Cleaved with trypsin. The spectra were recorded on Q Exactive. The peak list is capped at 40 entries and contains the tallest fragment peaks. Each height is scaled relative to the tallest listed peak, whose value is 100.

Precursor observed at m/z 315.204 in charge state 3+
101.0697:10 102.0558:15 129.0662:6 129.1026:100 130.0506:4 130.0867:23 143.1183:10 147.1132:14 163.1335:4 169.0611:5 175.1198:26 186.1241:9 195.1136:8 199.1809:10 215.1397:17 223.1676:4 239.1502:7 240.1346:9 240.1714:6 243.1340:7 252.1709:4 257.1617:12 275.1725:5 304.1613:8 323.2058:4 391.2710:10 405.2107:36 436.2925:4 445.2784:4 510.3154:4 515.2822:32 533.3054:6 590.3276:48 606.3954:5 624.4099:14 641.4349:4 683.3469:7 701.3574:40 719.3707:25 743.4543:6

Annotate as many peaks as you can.
Imm-Q at 101.0697 | Imm-E at 102.0558 | b2++ at 129.1026 | y1-NH3 at 130.0867 | y1 at 147.1132 | b2-NH3 at 240.1714 | y2-H2O at 257.1617 | y2 at 275.1725 | y4 at 445.2784

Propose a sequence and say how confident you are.
KKIEGIQK
Est. probability: 99%

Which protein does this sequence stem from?
Flagellar M-ring protein FliF (HMPREF9195_02248, A0AA87TE27, Treponema medium), residues 193 to 200.

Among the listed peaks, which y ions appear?
y1, y2 and y4.

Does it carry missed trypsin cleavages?
Yes: after K1 and K2 (2 in all).

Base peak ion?
What appears at m/z 129.1026 is b2++, namely the first 2 residues (KK), charge 2+.